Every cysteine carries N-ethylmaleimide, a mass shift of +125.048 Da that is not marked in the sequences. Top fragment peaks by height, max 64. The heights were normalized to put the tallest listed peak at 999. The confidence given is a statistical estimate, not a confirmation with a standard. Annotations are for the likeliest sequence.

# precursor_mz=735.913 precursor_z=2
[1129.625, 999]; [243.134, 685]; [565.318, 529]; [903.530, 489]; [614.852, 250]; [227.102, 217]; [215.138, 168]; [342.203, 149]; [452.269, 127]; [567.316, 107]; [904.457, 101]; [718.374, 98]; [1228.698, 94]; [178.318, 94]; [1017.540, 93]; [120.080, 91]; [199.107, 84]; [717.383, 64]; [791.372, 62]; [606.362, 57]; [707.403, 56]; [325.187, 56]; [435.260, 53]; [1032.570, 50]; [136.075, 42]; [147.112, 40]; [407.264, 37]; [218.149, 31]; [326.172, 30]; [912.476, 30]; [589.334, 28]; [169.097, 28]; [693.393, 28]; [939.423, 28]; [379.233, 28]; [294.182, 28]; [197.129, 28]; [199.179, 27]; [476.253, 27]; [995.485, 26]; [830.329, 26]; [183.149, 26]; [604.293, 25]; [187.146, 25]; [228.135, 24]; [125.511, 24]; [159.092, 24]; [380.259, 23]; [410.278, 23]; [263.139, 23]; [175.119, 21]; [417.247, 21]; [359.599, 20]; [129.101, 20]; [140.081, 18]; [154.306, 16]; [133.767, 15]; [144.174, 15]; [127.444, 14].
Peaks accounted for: 120.080 [F immonium] | 129.101 [y1-H2O] | 147.112 [y1] | 197.129 [VP internal] | 199.107 [PE-CO internal] | 215.138 [a2] | 218.149 [y2] | 227.102 [PE internal] | 228.135 [LN internal] | 243.134 [b2] | 325.187 [PLN internal] | 326.172 [EVP internal] | 342.203 [b3] | 452.269 [y8 2+] | 476.253 [LNTF internal] | 565.318 [y10 2+] | 614.852 [y11 2+] | 693.393 [y6] | 903.530 [y8] | 1032.570 [y9] | 1129.625 [y10] | 1228.698 [y11]
Interpretation: IEVPEPLNTFIAK (firm)
Mods: none
Elemental formula: C69H111N15O20
Bonds covered: 7 of 12
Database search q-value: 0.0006
Neutral mass: 1469.811 Da

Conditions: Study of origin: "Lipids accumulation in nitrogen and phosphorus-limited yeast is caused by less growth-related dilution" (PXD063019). The study covers Yarrowia lipolytica and Rhodotorula toruloides. Experimental condition: strain: IFO0880; material: cells; method: label-free data-dependent acquisition, Orbitrap Fusion Lumos. The proteins underwent trypsin digestion. How were the ions fragmented? By HCD.